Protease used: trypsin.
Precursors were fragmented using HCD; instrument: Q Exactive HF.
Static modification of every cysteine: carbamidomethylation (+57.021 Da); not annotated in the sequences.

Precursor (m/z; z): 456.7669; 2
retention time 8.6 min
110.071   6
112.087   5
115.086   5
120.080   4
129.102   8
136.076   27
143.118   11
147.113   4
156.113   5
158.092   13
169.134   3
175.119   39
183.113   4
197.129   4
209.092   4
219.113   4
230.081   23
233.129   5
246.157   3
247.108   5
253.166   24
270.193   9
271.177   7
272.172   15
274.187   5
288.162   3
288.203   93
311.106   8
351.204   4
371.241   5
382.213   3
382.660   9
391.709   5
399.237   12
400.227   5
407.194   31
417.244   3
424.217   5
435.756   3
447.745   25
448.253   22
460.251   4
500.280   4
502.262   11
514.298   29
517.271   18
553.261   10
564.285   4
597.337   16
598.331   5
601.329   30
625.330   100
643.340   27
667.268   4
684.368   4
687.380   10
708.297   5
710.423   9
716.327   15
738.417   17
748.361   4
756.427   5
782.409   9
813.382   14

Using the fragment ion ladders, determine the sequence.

The precursor appears at m/z 456.7669 with charge 2+; its neutral mass is 911.519 Da.

Reading the y ions from the C-terminus, with water plus a proton (19.018) as the start:
y1 175.119: +156.101 = R
y2 288.203: +113.084 = L/I
y3 417.244: +129.041 = E
y4 514.298: +97.054 = P
y5 643.340: +129.042 = E
Mass difference, last y ion to MH+: 269.19 = tentatively L/I + R, order unknown

b-ion series, N-terminus onward, starting at 1.007 (a proton):
b2 270.193: +269.186 = tentatively L/I + R, order unknown
b3 399.237: +129.044 = E
b5 625.330: +226.093 = tentatively E + P, order unknown
b6 738.417: +113.087 = L/I
Gap between the last b ion and the whole peptide (MH+, less water): 156.10 = R

The steps fix [269.186]EPELR, where a mass stands for residues that they leave open. Any L could be I.

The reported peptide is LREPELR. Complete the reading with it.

LR accounts for the 269.186 gap (calc. 269.185).
Total: 911.519 Da calculated, 911.519 Da from the precursor.

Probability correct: 99%
Annotated peaks:
immonium R-NH3	112.087
y1-NH3	158.092
y1	175.119
b2-NH3	253.166
b2	270.193
y2-NH3	271.177
y2	288.203
a3	371.241
b3-NH3	382.213
y6-NH3 2+	391.709
b3	399.237
y6 2+	400.227
y3	417.244
precursor-NH3 2+	448.253
y4	514.298
a5	597.337
b5	625.330
y5	643.340
a6	710.423
b6	738.417
y6-NH3	782.409